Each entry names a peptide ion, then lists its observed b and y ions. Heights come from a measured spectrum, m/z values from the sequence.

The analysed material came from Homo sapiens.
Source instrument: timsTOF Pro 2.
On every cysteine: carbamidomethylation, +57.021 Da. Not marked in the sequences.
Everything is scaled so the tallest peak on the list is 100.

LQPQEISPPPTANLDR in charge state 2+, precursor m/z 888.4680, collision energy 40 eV
467.261 50 b4
517.273 71 y4
588.310 14 y5
596.304 62 b5
709.388 57 b6
796.420 35 b7
883.463 43 y8
980.516 100 y9
1067.548 43 y10
1180.632 33 y11

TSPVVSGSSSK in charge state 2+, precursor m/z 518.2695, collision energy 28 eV
286.140 12 b3
408.209 21 y4
465.230 16 y5
552.262 27 y6
651.331 100 y7
750.399 18 y8
847.452 37 y9
934.484 4 y10

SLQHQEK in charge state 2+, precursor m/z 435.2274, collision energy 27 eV
329.182 51 b3
404.214 67 y3
541.273 100 y4
594.299 25 b5
669.331 26 y5
723.342 53 b6
782.416 28 y6